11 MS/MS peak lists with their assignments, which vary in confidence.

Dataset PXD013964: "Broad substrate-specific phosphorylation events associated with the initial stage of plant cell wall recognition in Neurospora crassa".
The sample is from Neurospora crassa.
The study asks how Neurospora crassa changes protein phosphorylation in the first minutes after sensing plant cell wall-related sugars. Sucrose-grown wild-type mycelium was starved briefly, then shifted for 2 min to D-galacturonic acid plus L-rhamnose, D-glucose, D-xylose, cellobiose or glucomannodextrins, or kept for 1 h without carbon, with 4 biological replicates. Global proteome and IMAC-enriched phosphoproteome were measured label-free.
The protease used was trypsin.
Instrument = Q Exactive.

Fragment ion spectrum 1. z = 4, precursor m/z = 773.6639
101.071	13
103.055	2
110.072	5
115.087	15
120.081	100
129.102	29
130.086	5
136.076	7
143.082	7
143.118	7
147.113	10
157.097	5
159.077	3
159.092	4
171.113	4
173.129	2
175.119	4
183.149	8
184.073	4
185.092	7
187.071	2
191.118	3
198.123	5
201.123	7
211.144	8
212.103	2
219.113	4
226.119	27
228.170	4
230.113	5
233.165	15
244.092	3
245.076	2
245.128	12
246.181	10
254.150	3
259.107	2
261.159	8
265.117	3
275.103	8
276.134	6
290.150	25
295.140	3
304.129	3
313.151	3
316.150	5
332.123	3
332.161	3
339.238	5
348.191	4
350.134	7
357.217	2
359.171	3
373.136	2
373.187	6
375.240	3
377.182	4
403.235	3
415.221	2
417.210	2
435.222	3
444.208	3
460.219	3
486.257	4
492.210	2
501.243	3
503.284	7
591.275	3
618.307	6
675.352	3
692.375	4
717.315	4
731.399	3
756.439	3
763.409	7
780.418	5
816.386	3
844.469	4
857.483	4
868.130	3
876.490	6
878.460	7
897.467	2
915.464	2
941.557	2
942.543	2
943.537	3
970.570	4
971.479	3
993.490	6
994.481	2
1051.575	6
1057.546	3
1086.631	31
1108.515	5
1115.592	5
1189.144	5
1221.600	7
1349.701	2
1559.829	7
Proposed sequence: AAFLSPQFQTDVVKPLKLDDFIDQEVK - firm
Monoisotopic mass: 3090.6278 Da; Error: -0.4 ppm; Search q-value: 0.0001
Annotation: 120.08 is immonium F, 129.10 is y1-H2O+, 226.12 is PQ internal, 290.15 is b3+, 233.17 is FL-CO internal, 115.09 is a2+, 101.07 is immonium Q, 147.11 is y1+, 246.18 is y2+, 211.14 is PL internal, 183.15 is PL-CO internal, 261.16 is FL internal, 503.28 is y4+, 1559.83 is y13+, 143.08 is b2+, 185.09 is SP internal, 1221.60 is y10+, 201.12 is LS internal, 878.46 is y7+, 373.19 is PQF internal, 276.13 is QF internal, 993.49 is y8+, 618.31 is y5+, 1051.58 is y18++, 316.15 is TDV internal, 198.12 is PQ-CO internal, 780.42 is y13++, 130.09 is y1-NH3+, 1189.14 is y20++, 157.10 is SP-CO internal, 1108.52 is y9+, 339.24 is KPL internal, 1115.59 is y19++, 230.11 is QT internal, 486.26 is y4-NH3+, 377.18 is FQT internal, 348.19 is FLS internal, 219.11 is AF internal, 844.47 is y14++, 228.17 is y2-H2O+, 501.24 is PQFQ internal, 731.40 is y6+, 943.54 is y16++, 191.12 is AF-CO internal, 675.35 is y11++, 244.09 is DQ internal, 313.15 is SPQ internal, 359.17 is FQT-H2O internal, 403.24 is b4+, 460.22 is SPQF internal, 868.13 is y22+++, 375.24 is a4+, 295.14 is SPQ-H2O internal, 444.21 is QTDV internal, 173.13 is LS-CO internal, 1349.70 is y11+, 212.10 is QT-H2O internal, 373.14 is DQE internal, 357.22 is y3-H2O+, 415.22 is TDVV internal, 492.21 is FQTD internal

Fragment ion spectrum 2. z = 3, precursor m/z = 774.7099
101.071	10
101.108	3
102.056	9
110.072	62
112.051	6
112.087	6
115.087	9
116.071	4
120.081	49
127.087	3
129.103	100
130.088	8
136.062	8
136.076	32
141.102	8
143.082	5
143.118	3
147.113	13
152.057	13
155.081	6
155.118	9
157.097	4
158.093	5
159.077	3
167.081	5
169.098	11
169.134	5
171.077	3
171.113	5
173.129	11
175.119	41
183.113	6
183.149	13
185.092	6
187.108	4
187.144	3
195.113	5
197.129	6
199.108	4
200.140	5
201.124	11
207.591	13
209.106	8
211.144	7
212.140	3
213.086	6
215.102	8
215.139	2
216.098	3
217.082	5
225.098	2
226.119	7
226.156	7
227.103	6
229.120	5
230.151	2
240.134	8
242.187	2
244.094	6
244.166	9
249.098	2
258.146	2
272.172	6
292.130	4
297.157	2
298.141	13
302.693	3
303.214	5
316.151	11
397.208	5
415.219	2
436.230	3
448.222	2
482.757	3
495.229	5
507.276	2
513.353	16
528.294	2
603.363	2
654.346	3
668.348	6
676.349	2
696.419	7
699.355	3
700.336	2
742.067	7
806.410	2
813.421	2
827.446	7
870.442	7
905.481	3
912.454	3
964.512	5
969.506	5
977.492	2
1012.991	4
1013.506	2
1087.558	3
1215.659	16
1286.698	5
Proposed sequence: KAAGGGGGGSLGVYQHMNS(ph)PLKR - firm
Monoisotopic mass: 2321.1100 Da; Error: -0.9 ppm; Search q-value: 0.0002
Annotation: 110.07 is immonium H, 175.12 is y1+, 136.08 is immonium Y, 513.35 is y4+, 101.07 is immonium Q, 240.13 is GSL-H2O internal, 870.44 is b12+, 696.42 is y6-H3PO4+, 827.45 is y7-H3PO4+, 183.11 is b2-NH3+, 112.09 is immonium R-NH3, 964.51 is y8-H3PO4+, 200.14 is b2+, 969.51 is b13+, 158.09 is y1-NH3+, 303.21 is y2+, 699.36 is b16++, 482.76 is y8-H3PO4++, 127.09 is b3-H2O++, 101.11 is a1+, 813.42 is b11+, 448.22 is GVYQ internal, 977.49 is y20-H3PO4++, 700.34 is b10+, 258.15 is GSL internal

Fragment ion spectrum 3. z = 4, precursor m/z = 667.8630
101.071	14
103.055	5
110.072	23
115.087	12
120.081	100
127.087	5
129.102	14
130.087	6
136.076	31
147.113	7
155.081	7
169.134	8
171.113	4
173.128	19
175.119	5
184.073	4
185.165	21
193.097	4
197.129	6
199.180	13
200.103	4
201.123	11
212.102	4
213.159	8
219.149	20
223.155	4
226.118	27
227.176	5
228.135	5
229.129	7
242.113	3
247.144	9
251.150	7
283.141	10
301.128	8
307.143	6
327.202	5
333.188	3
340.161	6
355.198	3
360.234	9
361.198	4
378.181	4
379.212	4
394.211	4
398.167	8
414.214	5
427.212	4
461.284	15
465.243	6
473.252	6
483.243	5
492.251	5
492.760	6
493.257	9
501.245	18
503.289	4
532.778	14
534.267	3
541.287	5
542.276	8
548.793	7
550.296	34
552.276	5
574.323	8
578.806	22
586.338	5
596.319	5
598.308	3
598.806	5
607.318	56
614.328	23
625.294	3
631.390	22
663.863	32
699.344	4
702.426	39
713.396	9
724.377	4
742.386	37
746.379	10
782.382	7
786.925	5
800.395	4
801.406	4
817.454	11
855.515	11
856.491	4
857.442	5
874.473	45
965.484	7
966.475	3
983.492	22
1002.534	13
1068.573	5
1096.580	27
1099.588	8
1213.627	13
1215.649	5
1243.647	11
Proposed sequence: TVYHIQPSGLFVIGGPQGDAGLTGRK - firm
Monoisotopic mass: 2667.4133 Da; Error: +3.6 ppm; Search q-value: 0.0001
Annotation: 120.08 is immonium F, 607.32 is y13++, 874.47 is y9+, 702.43 is y7+, 742.39 is b6+, 550.30 is y11++, 663.86 is y14++, 136.08 is immonium Y, 1096.58 is b10+, 226.12 is QP internal, 110.07 is immonium H, 614.33 is b5+, 983.49 is b9+, 631.39 is y6+, 578.81 is y12++, 185.17 is VI-CO internal, 219.15 is FV-CO internal, 173.13 is a2+, 501.25 is b4+, 461.28 is y4+, 101.07 is immonium Q, 129.10 is y1-H2O+, 1213.63 is y13+, 1002.53 is y10+, 1243.65 is b11+, 201.12 is b2+, 817.45 is y8+, 283.14 is GPQ internal, 247.14 is FV internal, 493.26 is y10-NH3++, 713.40 is y15++, 360.23 is y3+, 398.17 is PQGD internal, 213.16 is VI internal, 1099.59 is y11+, 301.13 is YH internal, 542.28 is YHIQ internal, 147.11 is y1+, 965.48 is b9-H2O+, 548.79 is b10++, 155.08 is GP internal, 251.15 is HI internal, 473.25 is a4+, 340.16 is GGPQ internal, 492.76 is y10-H2O++, 130.09 is y1-NH3+, 327.20 is VIGG internal, 414.21 is YHI internal, 541.29 is y11-H2O++, 857.44 is y9-NH3+, 492.25 is b9++, 598.81 is y13-NH3++, 228.14 is IGG internal, 596.32 is b5-H2O+, 127.09 is GP-CO internal, 586.34 is a5+, 786.93 is y16++, 1215.65 is a11+, 724.38 is b6-H2O+, 212.10 is GGP internal, 379.21 is HIQ internal, 223.16 is HI-CO internal, 171.11 is GL internal, 242.11 is PSG internal, 355.20 is PSGL internal, 598.31 is y13-H2O++, 966.48 is b9-NH3+

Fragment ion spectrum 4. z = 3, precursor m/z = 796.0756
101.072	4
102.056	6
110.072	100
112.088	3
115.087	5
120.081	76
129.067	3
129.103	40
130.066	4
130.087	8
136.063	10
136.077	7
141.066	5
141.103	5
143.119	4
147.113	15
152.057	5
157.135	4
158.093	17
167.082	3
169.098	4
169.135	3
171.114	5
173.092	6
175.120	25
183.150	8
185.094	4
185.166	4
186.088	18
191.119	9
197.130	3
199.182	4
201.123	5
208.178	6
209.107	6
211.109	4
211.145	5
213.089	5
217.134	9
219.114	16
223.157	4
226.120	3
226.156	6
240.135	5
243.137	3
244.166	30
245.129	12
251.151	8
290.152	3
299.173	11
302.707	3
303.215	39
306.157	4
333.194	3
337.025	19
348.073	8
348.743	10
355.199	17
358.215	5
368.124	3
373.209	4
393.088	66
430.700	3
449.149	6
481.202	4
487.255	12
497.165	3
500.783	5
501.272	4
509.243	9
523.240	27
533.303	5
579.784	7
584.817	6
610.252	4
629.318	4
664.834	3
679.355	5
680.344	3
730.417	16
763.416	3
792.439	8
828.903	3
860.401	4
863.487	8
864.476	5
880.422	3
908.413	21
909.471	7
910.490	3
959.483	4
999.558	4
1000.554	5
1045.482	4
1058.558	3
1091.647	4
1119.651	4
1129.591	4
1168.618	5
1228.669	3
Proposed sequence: NAIEHDDIHIVAVNDPFIEPK - firm
Monoisotopic mass: 2385.1965 Da; Error: +3.6 ppm; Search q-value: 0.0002
Annotation: 110.07 is immonium H, 120.08 is immonium F, 129.10 is y1-H2O+, 244.17 is y2+, 523.24 is b9++, 908.41 is b8+, 186.09 is b2+, 158.09 is a2+, 355.20 is y3-H2O+, 730.42 is y6+, 147.11 is y1+, 245.13 is PF internal, 487.26 is PFIE internal, 299.17 is b3+, 217.13 is PF-CO internal, 251.15 is IH internal, 130.09 is y1-NH3+, 579.78 is b10++, 102.06 is immonium E, 226.16 is y2-H2O+, 358.22 is PFI internal, 171.11 is VA internal, 213.09 is DP internal, 1129.59 is y10+, 481.20 is HDDI internal, 143.12 is VA-CO internal, 223.16 is IH-CO internal, 959.48 is y8+, 185.09 is DP-CO internal, 1045.48 is b9+, 373.21 is y3+, 629.32 is b11++, 497.17 is EHDD internal, 664.83 is b12++, 1058.56 is y9+, 368.12 is HDD internal, 243.14 is IE internal, 1228.67 is y11+, 880.42 is a8+, 828.90 is b15++

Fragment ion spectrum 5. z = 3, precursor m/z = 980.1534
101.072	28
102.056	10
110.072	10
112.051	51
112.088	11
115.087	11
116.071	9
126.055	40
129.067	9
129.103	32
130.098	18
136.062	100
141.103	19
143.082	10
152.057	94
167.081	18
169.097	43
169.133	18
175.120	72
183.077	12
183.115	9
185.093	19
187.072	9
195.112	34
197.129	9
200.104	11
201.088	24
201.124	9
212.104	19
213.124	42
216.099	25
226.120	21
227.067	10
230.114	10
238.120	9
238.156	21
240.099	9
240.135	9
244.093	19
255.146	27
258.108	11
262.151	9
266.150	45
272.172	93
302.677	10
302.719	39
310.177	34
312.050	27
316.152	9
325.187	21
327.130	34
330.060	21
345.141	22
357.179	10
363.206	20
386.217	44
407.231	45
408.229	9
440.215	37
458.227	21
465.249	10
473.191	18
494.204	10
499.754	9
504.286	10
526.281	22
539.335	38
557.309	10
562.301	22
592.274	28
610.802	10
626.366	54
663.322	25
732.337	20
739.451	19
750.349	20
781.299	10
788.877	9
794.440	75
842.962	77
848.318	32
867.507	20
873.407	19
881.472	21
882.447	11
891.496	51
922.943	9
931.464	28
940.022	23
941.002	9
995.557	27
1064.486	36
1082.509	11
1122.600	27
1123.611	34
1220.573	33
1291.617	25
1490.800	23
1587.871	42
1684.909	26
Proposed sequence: ASS(ph)PVQESPPPPPPPAAQQQQISGPIPR - tentative; else ASSPVQES(ph)PPPPPPPAAQQQQISGPIPR - speculative; else AS(ph)SPVQESPPPPPPPAAQQQQISGPIPR - speculative
Same sequence; the site is what is uncertain.
Annotation (first sequence): 272.17 is y2+, 842.96 is y16++, 794.44 is y15++, 175.12 is y1+, 626.37 is y6+, 891.50 is y17++, 266.15 is PPA internal, 1587.87 is y15+, 539.34 is y5+, 327.13 is QES-H2O internal, 1123.61 is y10+, 848.32 is b8-H2O+, 101.07 is immonium Q, 255.15 is y2-NH3+, 995.56 is y9+, 1684.91 is y16+, 940.02 is y18++, 1490.80 is y14+, 345.14 is QES internal, 562.30 is PPPAAQ internal, 325.19 is PVQ internal, 363.21 is PPPA internal, 867.51 is y8+, 739.45 is y7+, 112.09 is immonium R-NH3, 357.18 is VQE internal, 102.06 is immonium E, 465.25 is PPAAQ internal, 557.31 is PPPPPA internal, 240.14 is PAA internal

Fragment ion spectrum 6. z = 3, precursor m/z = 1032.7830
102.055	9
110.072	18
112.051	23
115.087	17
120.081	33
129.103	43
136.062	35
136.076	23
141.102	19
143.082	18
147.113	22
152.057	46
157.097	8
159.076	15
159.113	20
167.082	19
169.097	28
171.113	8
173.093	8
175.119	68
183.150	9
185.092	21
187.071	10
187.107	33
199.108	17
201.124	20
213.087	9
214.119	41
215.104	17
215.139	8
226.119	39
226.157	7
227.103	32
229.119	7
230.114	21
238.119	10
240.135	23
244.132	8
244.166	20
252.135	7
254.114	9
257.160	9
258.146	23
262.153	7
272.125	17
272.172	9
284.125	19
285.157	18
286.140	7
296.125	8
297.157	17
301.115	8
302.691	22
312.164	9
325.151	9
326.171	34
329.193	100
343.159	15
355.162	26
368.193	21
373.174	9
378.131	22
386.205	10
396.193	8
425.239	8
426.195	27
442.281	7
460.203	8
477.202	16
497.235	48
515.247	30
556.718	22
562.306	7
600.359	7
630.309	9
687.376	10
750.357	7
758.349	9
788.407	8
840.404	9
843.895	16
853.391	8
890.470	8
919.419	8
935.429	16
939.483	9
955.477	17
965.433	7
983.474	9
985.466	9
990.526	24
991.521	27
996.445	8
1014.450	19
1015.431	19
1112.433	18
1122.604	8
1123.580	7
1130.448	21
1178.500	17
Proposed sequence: AAAATEPEVVSTGVDAVSAAAPSSSSS(ph)S(ph)SSQK - speculative; else AAAATEPEVVSTGVDAVSAAAPS(ph)SSSSS(ph)SSQK - speculative; else AAAATEPEVVSTGVDAVSAAAPSSS(ph)SSS(ph)SSQK - speculative; else AAAATEPEVVSTGVDAVSAAAPSSSS(ph)SS(ph)SSQK - speculative
Same sequence; the site is what is uncertain.
Annotation (first sequence): 497.24 is b6-H2O+, 129.10 is y1-H2O+, 214.12 is b3+, 515.25 is b6+, 258.15 is y2-NH3+, 147.11 is y1+, 1130.45 is y11-H3PO4+, 368.19 is b5-H2O+, 285.16 is b4+, 143.08 is b2+, 115.09 is a2+, 1178.50 is y24++, 386.21 is b5+, 102.06 is immonium E, 840.40 is b9+, 257.16 is y2-H2O+, 939.48 is b10+, 173.09 is y3-NH3++

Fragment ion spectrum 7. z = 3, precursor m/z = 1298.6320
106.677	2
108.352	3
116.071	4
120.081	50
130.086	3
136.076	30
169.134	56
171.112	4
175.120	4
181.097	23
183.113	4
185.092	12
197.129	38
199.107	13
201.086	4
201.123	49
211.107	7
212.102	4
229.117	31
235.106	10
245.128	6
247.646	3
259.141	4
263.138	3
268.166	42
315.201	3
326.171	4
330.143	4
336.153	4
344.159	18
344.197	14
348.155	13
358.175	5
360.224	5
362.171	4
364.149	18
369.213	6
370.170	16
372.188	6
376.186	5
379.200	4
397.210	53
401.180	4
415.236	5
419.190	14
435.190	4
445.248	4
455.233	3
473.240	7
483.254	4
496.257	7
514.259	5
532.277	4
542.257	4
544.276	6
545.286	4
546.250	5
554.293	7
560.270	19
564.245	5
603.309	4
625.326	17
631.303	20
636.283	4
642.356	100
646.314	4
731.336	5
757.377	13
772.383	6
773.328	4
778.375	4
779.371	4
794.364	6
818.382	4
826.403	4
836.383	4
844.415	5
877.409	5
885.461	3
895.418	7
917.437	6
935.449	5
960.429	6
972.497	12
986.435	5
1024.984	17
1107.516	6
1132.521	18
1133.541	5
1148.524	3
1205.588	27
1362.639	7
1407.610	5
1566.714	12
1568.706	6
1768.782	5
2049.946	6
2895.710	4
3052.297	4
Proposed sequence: EVFPVAEYAYTTIPTYPSGQIGFMVC(cam)SKDPNANVK - good
Monoisotopic mass: 3892.8692 Da; Error: +1.3 ppm; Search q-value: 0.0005
Annotation: 642.36 is y6+, 169.13 is PV-CO internal, 120.08 is immonium F, 201.12 is a2+, 268.17 is PVA internal, 197.13 is PV internal, 229.12 is b2+, 136.08 is immonium Y, 1205.59 is y22++, 181.10 is PT-H2O internal, 631.30 is PVAEYA internal, 560.27 is PVAEY internal, 364.15 is AEY internal, 344.16 is PTY-H2O internal, 1132.52 is y10+, 1024.98 is y19++, 625.33 is b6-H2O+, 370.17 is PSGQ internal, 344.20 is VFP internal, 757.38 is y7+, 199.11 is PT internal, 348.16 is YPS internal, 972.50 is y9+, 1566.71 is y14+, 185.09 is PS internal, 235.11 is YA internal, 211.11 is b2-H2O+, 473.24 is b4+, 895.42 is y16-H2O++, 1362.64 is y12+, 554.29 is b5-H2O+, 772.38 is b7+, 245.13 is FP internal, 917.44 is b8-H2O+, 360.22 is y3+, 358.18 is b3-H2O+, 546.25 is PTYPS internal, 935.45 is b8+, 376.19 is b3+, 330.14 is YPS-H2O internal, 171.11 is VA internal, 379.20 is y7++, 483.25 is PSGQI internal, 212.10 is PN internal, 362.17 is PTY internal, 201.09 is AE internal, 336.15 is AYT internal, 1148.52 is y21-NH3++, 885.46 is y8+, 455.23 is b4-H2O+, 130.09 is y1-NH3+

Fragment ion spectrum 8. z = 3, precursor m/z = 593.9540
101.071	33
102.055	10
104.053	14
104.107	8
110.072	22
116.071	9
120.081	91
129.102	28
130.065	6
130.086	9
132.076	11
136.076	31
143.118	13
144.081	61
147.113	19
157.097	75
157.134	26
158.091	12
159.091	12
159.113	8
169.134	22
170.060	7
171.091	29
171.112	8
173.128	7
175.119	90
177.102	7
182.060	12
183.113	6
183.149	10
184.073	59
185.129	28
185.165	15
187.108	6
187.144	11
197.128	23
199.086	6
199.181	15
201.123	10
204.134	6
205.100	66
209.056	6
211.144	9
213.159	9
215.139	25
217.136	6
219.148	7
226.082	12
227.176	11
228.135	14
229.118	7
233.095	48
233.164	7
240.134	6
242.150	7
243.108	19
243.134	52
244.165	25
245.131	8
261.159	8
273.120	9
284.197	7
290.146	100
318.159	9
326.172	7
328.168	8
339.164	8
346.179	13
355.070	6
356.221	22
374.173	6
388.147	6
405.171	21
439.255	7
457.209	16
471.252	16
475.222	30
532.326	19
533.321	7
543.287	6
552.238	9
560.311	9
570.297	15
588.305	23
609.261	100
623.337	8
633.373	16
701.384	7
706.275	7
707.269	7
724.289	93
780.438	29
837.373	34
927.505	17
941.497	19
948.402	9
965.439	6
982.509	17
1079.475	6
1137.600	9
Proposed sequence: TMLELLNQLDGFDDR - firm
Monoisotopic mass: 1778.8509 Da; Error: -6.0 ppm; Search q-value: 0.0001
Annotation: 609.26 is y5+, 290.15 is y2+, 724.29 is y6+, 120.08 is immonium F, 175.12 is y1+, 205.10 is a2+, 243.13 is LE internal, 233.10 is b2+, 837.37 is y7+, 101.07 is immonium Q, 475.22 is b4+, 215.14 is LE-CO internal, 588.31 is b5+, 405.17 is y3+, 243.11 is NQ internal, 457.21 is b4-H2O+, 570.30 is b5-H2O+, 199.18 is LL-CO internal, 228.14 is LN internal, 104.05 is immonium M, 346.18 is b3+, 158.09 is y1-NH3+, 227.18 is LL internal, 102.06 is immonium E, 201.12 is LD-CO internal, 948.40 is y8-NH3+, 273.12 is y2-NH3+, 560.31 is a5+, 552.24 is y4+, 328.17 is b3-H2O+, 245.13 is ML internal, 229.12 is LD internal, 706.28 is y6-H2O+, 707.27 is y6-NH3+, 701.38 is b6+, 242.15 is QL internal, 965.44 is y8+, 388.15 is y3-NH3+, 374.17 is MLE internal, 217.14 is ML-CO internal, 1079.48 is y9+

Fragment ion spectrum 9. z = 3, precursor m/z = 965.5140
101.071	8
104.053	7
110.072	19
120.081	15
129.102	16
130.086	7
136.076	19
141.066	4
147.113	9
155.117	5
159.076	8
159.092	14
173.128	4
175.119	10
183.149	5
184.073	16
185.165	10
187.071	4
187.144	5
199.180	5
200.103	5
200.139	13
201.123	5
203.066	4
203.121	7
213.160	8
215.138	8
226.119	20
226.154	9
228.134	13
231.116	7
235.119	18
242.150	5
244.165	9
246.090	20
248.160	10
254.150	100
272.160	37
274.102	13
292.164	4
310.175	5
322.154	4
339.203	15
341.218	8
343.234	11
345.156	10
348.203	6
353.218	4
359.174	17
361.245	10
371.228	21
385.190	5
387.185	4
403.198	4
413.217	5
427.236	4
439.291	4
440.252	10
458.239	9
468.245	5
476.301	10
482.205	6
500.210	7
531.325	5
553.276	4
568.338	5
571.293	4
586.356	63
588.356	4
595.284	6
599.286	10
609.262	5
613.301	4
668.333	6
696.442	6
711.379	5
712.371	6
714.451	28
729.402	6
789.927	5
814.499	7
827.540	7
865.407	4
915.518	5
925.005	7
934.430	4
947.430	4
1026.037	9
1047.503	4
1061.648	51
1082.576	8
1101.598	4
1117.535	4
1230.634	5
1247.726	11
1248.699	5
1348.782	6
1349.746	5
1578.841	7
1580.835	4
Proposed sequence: GTIVMNLLSDAAQSETW(ox)PHIKPQITK - fair; else GTIVM(ox)NLLSDAAQSETWPHIKPQITK - speculative
Same sequence; the site is what is uncertain.
Annotation (first sequence): 254.15 is b3-H2O+, 586.36 is y5+, 1061.65 is y9+, 272.16 is b3+, 714.45 is y6+, 371.23 is b4+, 226.12 is PQ internal, 246.09 is MN internal, 110.07 is immonium H, 235.12 is PH internal, 359.17 is MNL internal, 129.10 is y1-H2O+, 339.20 is PQI internal, 159.09 is immonium W, 228.13 is NL internal, 274.10 is SDA internal, 200.14 is NL-CO internal, 343.23 is y3-H2O+, 185.17 is IV-CO internal, 599.29 is b6-NH3+, 361.25 is y3+, 440.25 is PQIT internal, 476.30 is PHIK internal, 248.16 is y2+, 226.15 is KP internal, 147.11 is y1+, 244.17 is a3+, 101.07 is immonium Q, 213.16 is IV internal, 341.22 is NLL internal, 215.14 is TI internal, 159.08 is b2+, 104.05 is immonium M, 827.54 is y7+, 203.12 is VM-CO internal, 130.09 is y1-NH3+, 231.12 is VM internal, 348.20 is PHI internal, 729.40 is b7+, 696.44 is y6-H2O+, 712.37 is b7-NH3+, 568.34 is y5-H2O+, 242.15 is QI internal, 531.33 is y9++, 201.12 is LS internal, 200.10 is AQ internal, 187.14 is TI-CO internal, 711.38 is b7-H2O+, 387.19 is LSDA internal, 353.22 is b4-H2O+, 141.07 is b2-H2O+, 187.07 is DA internal, 203.07 is SD internal, 1580.84 is y13+, 173.13 is LS-CO internal

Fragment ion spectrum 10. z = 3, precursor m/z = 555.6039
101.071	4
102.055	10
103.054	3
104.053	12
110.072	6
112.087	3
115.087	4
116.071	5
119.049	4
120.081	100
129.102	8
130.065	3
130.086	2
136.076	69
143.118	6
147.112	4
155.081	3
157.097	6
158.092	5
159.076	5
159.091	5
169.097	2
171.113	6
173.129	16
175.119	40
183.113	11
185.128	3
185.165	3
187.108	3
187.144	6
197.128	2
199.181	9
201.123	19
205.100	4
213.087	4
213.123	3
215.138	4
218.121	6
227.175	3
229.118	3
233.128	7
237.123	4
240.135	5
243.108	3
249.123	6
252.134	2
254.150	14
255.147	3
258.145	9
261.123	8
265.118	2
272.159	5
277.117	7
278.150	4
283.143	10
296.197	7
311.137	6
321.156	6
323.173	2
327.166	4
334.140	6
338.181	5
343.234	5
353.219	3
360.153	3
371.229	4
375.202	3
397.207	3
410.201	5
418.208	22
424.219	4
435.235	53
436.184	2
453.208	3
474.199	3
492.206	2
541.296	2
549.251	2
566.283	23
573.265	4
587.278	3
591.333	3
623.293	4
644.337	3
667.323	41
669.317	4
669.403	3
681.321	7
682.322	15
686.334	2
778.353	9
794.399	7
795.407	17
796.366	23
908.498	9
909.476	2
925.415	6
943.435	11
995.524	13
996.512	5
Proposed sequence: ISAVSTYFETMPYR - firm
Monoisotopic mass: 1663.7916 Da; Error: -1.0 ppm; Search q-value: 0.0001
Annotation: 120.08 is immonium F, 136.08 is immonium Y, 435.24 is y3+, 667.32 is y5+, 175.12 is y1+, 796.37 is y6+, 418.21 is y3-NH3+, 201.12 is b2+, 173.13 is a2+, 254.15 is b3-H2O+, 104.05 is immonium M, 943.44 is y7+, 183.11 is b2-H2O+, 102.06 is immonium E, 283.14 is YF-CO internal, 778.35 is y6-H2O+, 258.15 is SAV internal, 261.12 is PY internal, 233.13 is PY-CO internal, 277.12 is FE internal, 143.12 is AV-CO internal, 311.14 is YF internal, 249.12 is FE-CO internal, 925.42 is y7-H2O+, 171.11 is AV internal, 218.12 is y3++, 321.16 is y2-NH3+, 343.23 is a4+, 159.08 is SA internal, 272.16 is b3+, 240.14 is SAV-H2O internal, 158.09 is y1-NH3+, 338.18 is y2+, 371.23 is b4+, 237.12 is TY-CO internal, 112.09 is immonium R-NH3, 187.11 is VS internal, 353.22 is b4-H2O+, 541.30 is b6-H2O+, 265.12 is TY internal, 549.25 is y4-NH3+, 169.10 is VS-H2O internal

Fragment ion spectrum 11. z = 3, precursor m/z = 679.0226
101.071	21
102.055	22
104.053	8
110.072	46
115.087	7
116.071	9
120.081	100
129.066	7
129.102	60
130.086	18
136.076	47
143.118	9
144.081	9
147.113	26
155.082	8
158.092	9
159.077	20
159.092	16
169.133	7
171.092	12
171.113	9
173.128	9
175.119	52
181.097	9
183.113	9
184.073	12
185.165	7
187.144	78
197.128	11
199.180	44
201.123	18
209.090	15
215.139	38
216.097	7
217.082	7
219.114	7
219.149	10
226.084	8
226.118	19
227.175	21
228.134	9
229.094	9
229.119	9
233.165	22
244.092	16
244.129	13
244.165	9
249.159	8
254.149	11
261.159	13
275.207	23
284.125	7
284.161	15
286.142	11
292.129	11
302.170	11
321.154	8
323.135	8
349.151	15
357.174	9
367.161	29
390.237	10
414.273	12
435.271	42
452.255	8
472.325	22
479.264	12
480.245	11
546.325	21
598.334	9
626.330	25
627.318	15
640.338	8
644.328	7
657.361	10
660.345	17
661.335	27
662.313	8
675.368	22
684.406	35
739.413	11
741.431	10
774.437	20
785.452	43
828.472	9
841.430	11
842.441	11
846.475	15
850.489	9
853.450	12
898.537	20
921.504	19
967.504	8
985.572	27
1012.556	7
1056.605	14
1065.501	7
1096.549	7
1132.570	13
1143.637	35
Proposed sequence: QPTGLFINNEFVEGVDKK - firm
Monoisotopic mass: 2034.0422 Da; Error: +1.8 ppm; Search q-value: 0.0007
Annotation: 120.08 is immonium F, 129.10 is y1-H2O+, 367.16 is b4-NH3+, 147.11 is y1+, 626.33 is b6-H2O+, 275.21 is y2+, 675.37 is y6+, 102.06 is immonium E, 546.33 is y5+, 101.07 is a1+, 774.44 is y7+, 921.50 is y8+, 226.12 is b2+, 130.09 is y1-NH3+, 627.32 is b6-NH3+, 209.09 is b2-NH3+, 853.45 is b8-H2O+, 479.26 is b5-H2O+, 480.25 is b5-NH3+, 286.14 is VEG internal, 739.41 is b7-H2O+, 390.24 is y3+, 657.36 is y6-H2O+, 452.26 is y8-H2O++, 967.50 is b9-H2O+, 1096.55 is b10-H2O+